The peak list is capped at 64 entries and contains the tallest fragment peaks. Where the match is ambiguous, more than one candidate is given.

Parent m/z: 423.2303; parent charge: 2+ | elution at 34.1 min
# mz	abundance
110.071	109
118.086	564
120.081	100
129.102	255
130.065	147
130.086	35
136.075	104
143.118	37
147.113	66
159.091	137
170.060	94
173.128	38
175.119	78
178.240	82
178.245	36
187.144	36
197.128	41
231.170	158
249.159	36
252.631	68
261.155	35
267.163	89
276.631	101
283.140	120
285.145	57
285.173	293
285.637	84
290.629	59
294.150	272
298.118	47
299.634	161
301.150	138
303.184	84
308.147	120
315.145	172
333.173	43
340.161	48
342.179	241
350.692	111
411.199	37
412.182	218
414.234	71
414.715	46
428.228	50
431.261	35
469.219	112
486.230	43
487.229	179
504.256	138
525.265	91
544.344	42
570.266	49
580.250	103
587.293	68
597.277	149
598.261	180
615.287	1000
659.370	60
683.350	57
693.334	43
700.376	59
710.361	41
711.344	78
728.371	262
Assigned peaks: {"118.086": "y1", "231.170": "y2", "301.150": "b3", "487.229": "b4", "615.287": "b5", "308.147": "b5^2", "728.371": "b6", "283.140": "b3-H2O", "469.219": "b4-H2O", "597.277": "b5-H2O", "598.261": "b5-NH3", "299.634": "b5-NH3^2", "710.361": "b6-H2O", "711.344": "b6-NH3", "587.293": "a5", "700.376": "a6", "414.715": "precursor-NH3^2", "315.145": "internal-WQ", "428.228": "internal-WQI", "159.091": "W immonium"}
Match: DGKWQIV
Assignment confidence: 90%
Modified residues: none
Chemical formula: C39H60N10O11
Mass error: +2.1 ppm
Intensity explained: 49%
Bonds covered: 4 of 6
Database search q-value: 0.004
Source protein: Calcium/calmodulin-dependent protein kinase type II subunit alpha (CAMK2A, Q9UQM7)
Position in protein: 459-465
Specificity: one end was not made by the enzyme
Stretches of unproven order: D1-K3

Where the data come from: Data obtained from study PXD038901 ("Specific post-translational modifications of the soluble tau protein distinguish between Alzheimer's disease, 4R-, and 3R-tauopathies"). The biological material was derived from Homo sapiens. Sample details: material: post mortem brain cortex. Digestion enzyme: trypsin. MS/MS on Orbitrap Fusion Lumos, fragmentation by HCD.